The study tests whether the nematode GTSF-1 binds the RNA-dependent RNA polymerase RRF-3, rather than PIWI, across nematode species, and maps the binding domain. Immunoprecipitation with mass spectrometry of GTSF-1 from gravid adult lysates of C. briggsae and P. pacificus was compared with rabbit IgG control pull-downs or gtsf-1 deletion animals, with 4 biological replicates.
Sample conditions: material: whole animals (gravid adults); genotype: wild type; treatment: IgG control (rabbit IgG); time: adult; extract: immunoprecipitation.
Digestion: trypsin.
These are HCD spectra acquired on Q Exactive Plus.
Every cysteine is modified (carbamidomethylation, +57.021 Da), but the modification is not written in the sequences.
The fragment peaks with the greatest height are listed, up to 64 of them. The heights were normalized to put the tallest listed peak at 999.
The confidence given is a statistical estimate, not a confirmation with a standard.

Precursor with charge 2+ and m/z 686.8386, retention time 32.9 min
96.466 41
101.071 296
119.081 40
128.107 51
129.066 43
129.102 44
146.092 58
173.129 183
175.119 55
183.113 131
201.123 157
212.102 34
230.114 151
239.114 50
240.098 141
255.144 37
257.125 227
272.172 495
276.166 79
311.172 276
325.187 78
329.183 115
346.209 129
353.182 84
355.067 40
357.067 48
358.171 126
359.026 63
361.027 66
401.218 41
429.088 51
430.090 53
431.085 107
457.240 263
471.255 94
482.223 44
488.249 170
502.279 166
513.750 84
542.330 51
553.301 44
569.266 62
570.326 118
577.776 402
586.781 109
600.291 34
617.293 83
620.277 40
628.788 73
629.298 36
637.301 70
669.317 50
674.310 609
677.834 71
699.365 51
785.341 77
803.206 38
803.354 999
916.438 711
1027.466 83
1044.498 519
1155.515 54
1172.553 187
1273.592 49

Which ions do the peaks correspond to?
101.071 Imm-Q, 173.129 a(2), 175.119 y(1), 183.113 b(2)-H2O, 201.123 b(2), 212.102 internal-TQ-H2O, 230.114 internal-TQ, 255.144 y(2)-NH3, 257.125 internal-QQ, 272.172 y(2), 311.172 b(3)-H2O, 329.183 b(3), 358.171 internal-TQQ, 401.218 y(3), 457.240 b(4), 471.255 internal-TQQI, 488.249 y(4), 513.750 y(9)-H2O++, 542.330 a(5), 553.301 b(5)-NH3, 570.326 b(5), 577.776 y(10)-H2O++, 586.781 y(10)++, 617.293 y(5), 628.788 y(11)-NH3++, 637.301 y(11)++, 674.310 y(6), 677.834 prec-H2O++, 699.365 b(6), 785.341 y(7)-H2O, 803.354 y(7), 916.438 y(8), 1027.466 y(9)-NH3, 1044.498 y(9), 1155.515 y(10)-NH3, 1172.553 y(10), 1273.592 y(11)

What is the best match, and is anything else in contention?
  VTQQIEGESEPR (confidence 0.99)

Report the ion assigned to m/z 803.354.
That peak, m/z 803.354, is y(7): the last 7 residues (EGESEPR), charge 1+.

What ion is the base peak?
The peak at m/z 803.354 comes from y(7), that is, the last 7 residues (EGESEPR), charge 1+.